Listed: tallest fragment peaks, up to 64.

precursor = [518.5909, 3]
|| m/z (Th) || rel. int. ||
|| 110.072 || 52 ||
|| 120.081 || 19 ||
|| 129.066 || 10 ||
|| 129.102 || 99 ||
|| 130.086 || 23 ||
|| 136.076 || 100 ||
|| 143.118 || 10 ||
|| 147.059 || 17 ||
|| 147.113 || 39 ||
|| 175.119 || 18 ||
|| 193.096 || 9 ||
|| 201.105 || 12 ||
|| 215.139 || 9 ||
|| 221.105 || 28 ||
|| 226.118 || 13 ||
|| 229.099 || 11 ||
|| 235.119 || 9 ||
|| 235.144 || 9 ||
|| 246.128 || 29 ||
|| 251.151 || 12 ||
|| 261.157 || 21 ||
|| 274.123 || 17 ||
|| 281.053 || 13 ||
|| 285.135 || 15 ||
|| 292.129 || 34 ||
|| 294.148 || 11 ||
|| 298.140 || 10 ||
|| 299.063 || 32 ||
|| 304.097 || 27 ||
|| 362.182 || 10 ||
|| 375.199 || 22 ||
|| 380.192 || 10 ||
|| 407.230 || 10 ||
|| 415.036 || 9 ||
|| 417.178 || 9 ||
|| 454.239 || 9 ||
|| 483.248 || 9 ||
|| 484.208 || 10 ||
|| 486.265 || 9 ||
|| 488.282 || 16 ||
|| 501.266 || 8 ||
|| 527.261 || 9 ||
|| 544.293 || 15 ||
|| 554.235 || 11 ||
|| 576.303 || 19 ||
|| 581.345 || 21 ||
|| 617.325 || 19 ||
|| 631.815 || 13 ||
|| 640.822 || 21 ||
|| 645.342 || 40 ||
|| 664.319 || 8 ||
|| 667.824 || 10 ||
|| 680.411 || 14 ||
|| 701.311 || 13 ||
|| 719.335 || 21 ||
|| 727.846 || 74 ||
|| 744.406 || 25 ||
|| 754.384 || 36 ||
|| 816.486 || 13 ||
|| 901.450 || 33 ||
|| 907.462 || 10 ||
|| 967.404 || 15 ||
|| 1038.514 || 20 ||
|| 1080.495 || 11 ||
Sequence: VC[+71.0371]EIHFHEINNK 90%
PTMs: propionamide on C2
Calculated mass: 1552.7456 Da
Mass error: +3.4 ppm
Intensity explained: 49%
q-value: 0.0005
Precursor neutral mass: 1552.751 Da
Order not shown by the fragments: none
Marked peaks:
mz,ion
147.113,y(1)
261.157,y(2)
375.199,y(3)
488.282,y(4)
617.325,y(5)
754.384,y(6)
901.450,y(7)
1038.514,y(8)
576.303,y(9)^2+
640.822,y(10)^2+
727.846,y(11)^2+
274.123,b(2)
129.102,y(1)-H2O
130.086,y(1)-NH3
631.815,y(10)-H2O^2+
719.335,y(11)-NH3^2+
246.128,a(2)
362.182,int EIH-H2O
380.192,int EIH
417.178,int C[+71.0371]EI
527.261,int EIHF
554.235,int C[+71.0371]EIH
110.072,immonium H
120.081,immonium F

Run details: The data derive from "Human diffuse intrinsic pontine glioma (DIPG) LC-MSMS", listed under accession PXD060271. This one is from Homo sapiens. Conditions of this sample: material: cells; extract: anti-Flag immunoprecipitation. Enzymatic digestion was performed using trypsin. MS instrument: Q Exactive HF | fragmentation: HCD.